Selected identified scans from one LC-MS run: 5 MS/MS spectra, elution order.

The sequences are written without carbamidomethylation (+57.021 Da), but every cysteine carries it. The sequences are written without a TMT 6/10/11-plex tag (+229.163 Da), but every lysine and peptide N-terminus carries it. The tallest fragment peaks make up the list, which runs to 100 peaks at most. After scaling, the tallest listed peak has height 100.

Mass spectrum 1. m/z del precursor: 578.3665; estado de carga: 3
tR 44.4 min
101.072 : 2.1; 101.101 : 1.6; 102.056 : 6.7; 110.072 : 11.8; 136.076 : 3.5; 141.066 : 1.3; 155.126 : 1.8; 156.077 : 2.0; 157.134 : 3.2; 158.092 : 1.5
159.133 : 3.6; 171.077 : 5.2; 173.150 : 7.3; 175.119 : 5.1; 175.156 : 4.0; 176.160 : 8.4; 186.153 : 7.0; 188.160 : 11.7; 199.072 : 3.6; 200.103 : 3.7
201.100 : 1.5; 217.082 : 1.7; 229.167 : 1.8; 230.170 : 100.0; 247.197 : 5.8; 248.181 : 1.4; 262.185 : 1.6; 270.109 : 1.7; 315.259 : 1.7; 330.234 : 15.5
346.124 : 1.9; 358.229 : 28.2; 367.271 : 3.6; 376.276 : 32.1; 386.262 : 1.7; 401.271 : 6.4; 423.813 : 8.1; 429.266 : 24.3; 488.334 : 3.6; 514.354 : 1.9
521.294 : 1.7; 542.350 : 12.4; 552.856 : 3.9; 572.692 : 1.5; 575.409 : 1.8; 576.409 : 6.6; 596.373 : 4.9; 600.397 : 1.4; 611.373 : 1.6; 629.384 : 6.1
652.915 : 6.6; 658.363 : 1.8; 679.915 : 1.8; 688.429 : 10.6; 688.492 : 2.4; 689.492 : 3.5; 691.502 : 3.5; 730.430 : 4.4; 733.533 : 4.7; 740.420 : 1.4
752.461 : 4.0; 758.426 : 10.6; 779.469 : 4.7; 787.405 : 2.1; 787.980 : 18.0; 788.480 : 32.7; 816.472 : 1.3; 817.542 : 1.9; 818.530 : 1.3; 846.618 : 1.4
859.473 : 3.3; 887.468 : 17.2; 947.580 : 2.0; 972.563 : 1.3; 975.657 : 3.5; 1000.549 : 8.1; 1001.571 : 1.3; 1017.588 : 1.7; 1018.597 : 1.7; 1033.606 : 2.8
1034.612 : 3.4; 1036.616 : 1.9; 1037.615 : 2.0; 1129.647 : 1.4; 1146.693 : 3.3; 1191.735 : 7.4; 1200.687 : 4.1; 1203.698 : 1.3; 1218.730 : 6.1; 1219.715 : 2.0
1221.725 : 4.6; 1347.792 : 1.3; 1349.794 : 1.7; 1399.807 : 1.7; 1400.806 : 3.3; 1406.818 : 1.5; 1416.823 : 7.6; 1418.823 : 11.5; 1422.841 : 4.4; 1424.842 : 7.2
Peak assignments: 230.170 -> tag ion, 376.276 -> y(1), 358.229 -> b(1), 429.266 -> b(2), 887.468 -> b(6), 330.234 -> a(1), 542.350 -> b(3), 758.426 -> b(5), 688.429 -> y(8)++, 1000.549 -> b(7), 423.813 -> y(3)++, 1191.735 -> y(6), 102.056 -> imm(E), 652.915 -> y(7)++, 401.271 -> a(2), 629.384 -> b(4), 596.373 -> y(6)++, 733.533 -> y(2), 730.430 -> a(5), 552.856 -> y(5)++, 367.271 -> y(2)++, 488.334 -> y(4)++, 975.657 -> y(4), 859.473 -> a(6), 101.072 -> imm(Q), 514.354 -> a(3), 346.124 -> int. SEE, 679.915 -> y(8)-NH3++, 611.373 -> b(4)-H2O, 572.692 -> precursor-NH3+++, 846.618 -> y(3), 740.420 -> b(5)-H2O, 972.563 -> a(7)
Possible sequences:
1. QALSEEIKK, very strong
Calculated monoisotopic mass: 1732.0703 Da
Matched intensity: 56%
Neutral mass: 1732.078 Da

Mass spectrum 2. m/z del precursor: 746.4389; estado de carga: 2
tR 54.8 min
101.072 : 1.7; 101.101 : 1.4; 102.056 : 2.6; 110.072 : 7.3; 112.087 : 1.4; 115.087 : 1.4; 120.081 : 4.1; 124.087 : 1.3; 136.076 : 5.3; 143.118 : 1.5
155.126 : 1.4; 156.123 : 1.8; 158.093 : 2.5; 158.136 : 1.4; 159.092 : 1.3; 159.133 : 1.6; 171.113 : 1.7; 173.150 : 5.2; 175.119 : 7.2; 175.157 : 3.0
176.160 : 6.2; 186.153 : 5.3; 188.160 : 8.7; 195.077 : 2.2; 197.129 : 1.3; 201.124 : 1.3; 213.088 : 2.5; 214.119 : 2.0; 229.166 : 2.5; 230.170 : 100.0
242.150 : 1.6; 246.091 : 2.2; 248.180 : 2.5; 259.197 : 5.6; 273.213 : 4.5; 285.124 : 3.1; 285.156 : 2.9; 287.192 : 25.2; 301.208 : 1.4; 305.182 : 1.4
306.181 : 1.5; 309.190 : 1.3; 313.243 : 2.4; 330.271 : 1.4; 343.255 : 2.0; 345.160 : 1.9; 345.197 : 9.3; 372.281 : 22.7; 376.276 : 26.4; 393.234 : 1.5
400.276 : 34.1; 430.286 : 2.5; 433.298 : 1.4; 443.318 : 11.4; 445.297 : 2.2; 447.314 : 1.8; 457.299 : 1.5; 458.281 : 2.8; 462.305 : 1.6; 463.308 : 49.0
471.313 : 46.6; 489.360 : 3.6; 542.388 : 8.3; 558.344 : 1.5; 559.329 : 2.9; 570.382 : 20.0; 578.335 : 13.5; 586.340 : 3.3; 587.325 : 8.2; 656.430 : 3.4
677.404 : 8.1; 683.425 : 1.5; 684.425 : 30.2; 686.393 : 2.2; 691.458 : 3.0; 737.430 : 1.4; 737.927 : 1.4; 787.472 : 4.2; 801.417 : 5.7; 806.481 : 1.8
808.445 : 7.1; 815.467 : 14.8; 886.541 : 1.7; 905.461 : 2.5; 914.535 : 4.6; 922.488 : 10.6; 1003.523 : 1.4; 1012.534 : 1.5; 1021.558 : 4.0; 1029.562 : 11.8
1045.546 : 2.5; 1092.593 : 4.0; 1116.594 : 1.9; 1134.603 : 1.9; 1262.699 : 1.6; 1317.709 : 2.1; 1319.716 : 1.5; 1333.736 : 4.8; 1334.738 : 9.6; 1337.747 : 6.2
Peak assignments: 230.170 -> tag ion, 463.308 -> y(2), 471.313 -> b(3), 400.276 -> b(2), 684.425 -> b(5), 376.276 -> y(1), 287.192 -> b(1), 372.281 -> a(2), 570.382 -> b(4), 815.467 -> b(6), 578.335 -> y(3), 1029.562 -> b(8), 443.318 -> a(3), 922.488 -> y(6), 542.388 -> a(4), 677.404 -> y(4), 808.445 -> y(5), 259.197 -> a(1), 914.535 -> b(7), 787.472 -> a(6), 1021.558 -> y(7), 1092.593 -> y(8), 656.430 -> a(5), 285.156 -> int. AVN, 905.461 -> y(6)-NH3, 246.091 -> int. NM, 445.297 -> y(2)-H2O, 214.119 -> int. VN, 345.160 -> int. VNM, 1116.594 -> b(9), 171.113 -> int. AV, 886.541 -> a(7), 1012.534 -> b(8)-NH3, 143.118 -> int. AV-CO, 737.927 -> precursor-NH3++, 737.430 -> precursor-H2O++
Possible sequences:
1. GLAVNMVDSK, very strong
Calculated monoisotopic mass: 1490.8532 Da
Matched intensity: 72%
Neutral mass: 1490.863 Da

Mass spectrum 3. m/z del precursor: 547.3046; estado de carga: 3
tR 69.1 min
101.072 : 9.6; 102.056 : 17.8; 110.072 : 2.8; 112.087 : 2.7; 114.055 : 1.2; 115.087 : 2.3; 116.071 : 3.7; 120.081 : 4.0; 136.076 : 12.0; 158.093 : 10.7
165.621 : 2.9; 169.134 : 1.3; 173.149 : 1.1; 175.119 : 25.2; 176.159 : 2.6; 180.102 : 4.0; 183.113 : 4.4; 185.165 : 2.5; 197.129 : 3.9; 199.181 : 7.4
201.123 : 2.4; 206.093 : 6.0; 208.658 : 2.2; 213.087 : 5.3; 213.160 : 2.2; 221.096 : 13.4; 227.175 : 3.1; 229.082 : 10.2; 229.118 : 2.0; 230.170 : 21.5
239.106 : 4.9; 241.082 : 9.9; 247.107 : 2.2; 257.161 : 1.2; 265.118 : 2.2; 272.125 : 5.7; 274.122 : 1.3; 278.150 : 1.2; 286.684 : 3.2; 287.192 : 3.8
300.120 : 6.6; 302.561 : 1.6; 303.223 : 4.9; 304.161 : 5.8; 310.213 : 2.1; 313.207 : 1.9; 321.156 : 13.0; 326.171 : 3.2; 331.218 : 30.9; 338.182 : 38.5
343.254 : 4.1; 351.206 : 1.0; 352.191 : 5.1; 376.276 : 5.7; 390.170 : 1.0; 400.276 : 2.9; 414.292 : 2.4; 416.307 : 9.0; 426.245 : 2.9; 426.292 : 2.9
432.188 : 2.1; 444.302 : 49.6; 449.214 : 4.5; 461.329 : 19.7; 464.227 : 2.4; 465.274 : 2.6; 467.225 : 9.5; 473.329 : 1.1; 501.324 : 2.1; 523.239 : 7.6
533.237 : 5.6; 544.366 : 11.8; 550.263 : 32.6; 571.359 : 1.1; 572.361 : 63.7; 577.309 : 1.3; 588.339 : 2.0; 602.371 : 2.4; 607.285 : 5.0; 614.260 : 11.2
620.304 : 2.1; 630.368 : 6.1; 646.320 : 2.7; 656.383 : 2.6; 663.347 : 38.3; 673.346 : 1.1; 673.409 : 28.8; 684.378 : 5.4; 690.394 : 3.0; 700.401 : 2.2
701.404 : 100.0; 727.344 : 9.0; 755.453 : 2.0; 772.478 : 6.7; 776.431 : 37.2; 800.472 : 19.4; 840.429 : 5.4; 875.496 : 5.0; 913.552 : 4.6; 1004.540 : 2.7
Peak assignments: 701.404 -> b(4), 572.361 -> b(3), 444.302 -> b(2), 338.182 -> y(2), 663.347 -> y(5)-CH4SO, 776.431 -> y(6)-CH4SO, 550.263 -> y(4)-CH4SO, 331.218 -> b(1), 673.409 -> a(4), 175.119 -> y(1), 230.170 -> tag ion, 800.472 -> b(5), 102.056 -> imm(E), 321.156 -> y(2)-NH3, 136.076 -> imm(Y), 544.366 -> a(3), 614.260 -> y(4), 158.093 -> y(1)-NH3, 101.072 -> imm(Q), 467.225 -> y(3), 727.344 -> y(5), 416.307 -> a(2), 199.181 -> int. LI-CO, 772.478 -> a(5), 840.429 -> y(6), 684.378 -> b(4)-NH3, 875.496 -> y(7)-CH4SO, 303.223 -> a(1), 913.552 -> b(6), 449.214 -> y(3)-H2O, 227.175 -> int. LI, 426.292 -> b(2)-H2O, 1004.540 -> y(8)-CH4SO, 112.087 -> imm(R-NH3), 185.165 -> int. VL-CO, 201.123 -> int. EV-CO, 213.160 -> int. VL, 229.118 -> int. EV, 390.170 -> int. IM(ox)E
Possible sequences:
1. TLQEVLIM(ox)EYR, very strong
Calculated monoisotopic mass: 1638.8854 Da
Matched intensity: 74%
Neutral mass: 1638.892 Da

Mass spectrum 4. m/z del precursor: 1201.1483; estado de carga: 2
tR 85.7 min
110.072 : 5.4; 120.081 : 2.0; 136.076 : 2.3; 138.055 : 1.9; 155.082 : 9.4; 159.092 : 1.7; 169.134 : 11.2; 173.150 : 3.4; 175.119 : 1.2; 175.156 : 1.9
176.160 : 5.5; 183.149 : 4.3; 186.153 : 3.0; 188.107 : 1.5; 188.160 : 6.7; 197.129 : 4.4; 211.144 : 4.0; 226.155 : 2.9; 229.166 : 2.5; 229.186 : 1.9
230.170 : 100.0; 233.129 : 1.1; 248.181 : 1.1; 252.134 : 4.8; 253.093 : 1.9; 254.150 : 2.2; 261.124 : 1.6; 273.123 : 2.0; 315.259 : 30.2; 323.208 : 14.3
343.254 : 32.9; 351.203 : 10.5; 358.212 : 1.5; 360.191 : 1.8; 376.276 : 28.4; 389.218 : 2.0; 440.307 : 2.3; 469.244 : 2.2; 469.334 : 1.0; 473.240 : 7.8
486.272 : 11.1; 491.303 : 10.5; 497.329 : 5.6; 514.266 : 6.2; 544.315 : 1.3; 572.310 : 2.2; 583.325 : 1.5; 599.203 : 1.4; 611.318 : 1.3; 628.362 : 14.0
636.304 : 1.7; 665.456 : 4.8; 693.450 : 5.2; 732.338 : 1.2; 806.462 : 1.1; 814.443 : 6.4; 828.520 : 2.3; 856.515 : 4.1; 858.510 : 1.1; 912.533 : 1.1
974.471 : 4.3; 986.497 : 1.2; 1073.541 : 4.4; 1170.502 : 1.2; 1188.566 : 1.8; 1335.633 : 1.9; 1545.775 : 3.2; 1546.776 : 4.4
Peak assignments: 230.170 -> tag ion, 343.254 -> b(1), 315.259 -> a(1), 376.276 -> y(1), 628.362 -> y(3), 351.203 -> int. PGPV, 491.303 -> y(2), 473.240 -> int. PIFD, 814.443 -> y(4), 514.266 -> int. PGPVY, 497.329 -> b(3), 110.072 -> imm(H), 693.450 -> b(5), 665.456 -> a(5), 252.134 -> int. PGP, 1073.541 -> y(6), 1546.776 -> y(10) 13C, 974.471 -> y(5), 856.515 -> b(6), 1545.775 -> y(10), 828.520 -> a(6), 136.076 -> imm(Y), 440.307 -> b(2), 254.150 -> int. GPV, 572.310 -> int. PIFDV, 120.081 -> imm(F), 1335.633 -> y(8), 360.191 -> int. PVY, 1188.566 -> y(7), 159.092 -> imm(W), 358.212 -> int. PIF, 599.203 -> int. CWHD, 611.318 -> int. PGPVYP, 732.338 -> int. PIFDVC, 469.334 -> a(3)
Possible sequences:
1. LPGPVYPIFDVCWHDK, very strong
Calculated monoisotopic mass: 2400.2706 Da
Matched intensity: 74%
Neutral mass: 2400.282 Da

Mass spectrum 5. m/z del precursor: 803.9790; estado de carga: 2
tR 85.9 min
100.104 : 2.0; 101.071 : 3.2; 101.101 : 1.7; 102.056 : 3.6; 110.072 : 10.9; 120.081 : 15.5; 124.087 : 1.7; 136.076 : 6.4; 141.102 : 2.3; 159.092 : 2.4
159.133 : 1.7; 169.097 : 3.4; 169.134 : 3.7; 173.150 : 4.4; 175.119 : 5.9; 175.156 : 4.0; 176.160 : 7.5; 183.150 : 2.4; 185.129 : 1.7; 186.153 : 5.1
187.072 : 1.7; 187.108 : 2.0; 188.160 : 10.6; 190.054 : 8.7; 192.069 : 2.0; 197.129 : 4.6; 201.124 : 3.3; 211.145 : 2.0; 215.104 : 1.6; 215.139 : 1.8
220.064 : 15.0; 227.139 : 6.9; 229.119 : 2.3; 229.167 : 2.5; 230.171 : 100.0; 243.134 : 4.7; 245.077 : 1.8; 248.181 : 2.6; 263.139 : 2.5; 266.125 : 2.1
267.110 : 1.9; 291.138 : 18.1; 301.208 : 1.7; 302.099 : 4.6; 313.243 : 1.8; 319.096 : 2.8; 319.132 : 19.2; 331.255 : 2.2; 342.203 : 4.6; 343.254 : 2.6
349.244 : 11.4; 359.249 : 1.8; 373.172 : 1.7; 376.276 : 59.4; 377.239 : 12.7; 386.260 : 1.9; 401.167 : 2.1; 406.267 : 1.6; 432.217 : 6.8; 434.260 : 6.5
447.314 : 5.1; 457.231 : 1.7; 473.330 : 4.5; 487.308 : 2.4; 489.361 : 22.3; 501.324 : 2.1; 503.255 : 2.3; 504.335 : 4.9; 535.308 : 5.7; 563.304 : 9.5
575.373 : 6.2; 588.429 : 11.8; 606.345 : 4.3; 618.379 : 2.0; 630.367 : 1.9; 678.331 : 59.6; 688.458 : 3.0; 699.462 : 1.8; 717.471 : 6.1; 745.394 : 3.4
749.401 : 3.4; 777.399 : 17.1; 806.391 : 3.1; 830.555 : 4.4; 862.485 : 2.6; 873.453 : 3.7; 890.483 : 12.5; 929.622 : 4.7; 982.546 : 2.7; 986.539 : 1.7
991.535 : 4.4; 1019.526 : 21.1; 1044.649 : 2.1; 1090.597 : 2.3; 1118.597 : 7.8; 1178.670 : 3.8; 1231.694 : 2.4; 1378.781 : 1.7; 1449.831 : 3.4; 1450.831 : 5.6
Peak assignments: 230.171 -> tag ion, 678.331 -> b(4), 376.276 -> y(1), 489.361 -> y(2), 1019.526 -> b(7), 777.399 -> b(5), 120.081 -> imm(F), 377.239 -> b(1), 890.483 -> b(6), 588.429 -> y(3), 349.244 -> a(1), 563.304 -> b(3), 1118.597 -> b(8), 434.260 -> b(2), 717.471 -> y(4), 535.308 -> a(3), 243.134 -> int. LE, 929.622 -> y(6), 302.099 -> int. GED, 342.203 -> int. VLE, 991.535 -> a(7), 830.555 -> y(5), 102.056 -> imm(E), 749.401 -> a(5), 201.124 -> int. EV-CO, 862.485 -> a(6), 229.119 -> int. EV, 1090.597 -> a(8), 401.167 -> int. GEDV, 1044.649 -> y(7), 187.108 -> int. DV-CO, 215.139 -> int. LE-CO, 245.077 -> int. ED, 699.462 -> y(4)-H2O, 359.249 -> y(1)-NH3, 187.072 -> int. GE, 457.231 -> int. EDVL, 215.104 -> int. DV, 406.267 -> a(2)
Possible sequences:
1. FGEDVLEVIK, very strong
Calculated monoisotopic mass: 1605.9384 Da
Matched intensity: 63%
Neutral mass: 1605.943 Da

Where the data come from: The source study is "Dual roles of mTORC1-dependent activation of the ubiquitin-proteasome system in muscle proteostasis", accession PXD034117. Organism of origin: Mus musculus. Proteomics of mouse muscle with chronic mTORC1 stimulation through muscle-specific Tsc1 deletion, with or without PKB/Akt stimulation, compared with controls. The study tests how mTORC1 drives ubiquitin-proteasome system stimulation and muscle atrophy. Conditions of this sample: material: skeletal muscle. Protease for the digest: trypsin. Analysis was carried out on Q Exactive HF.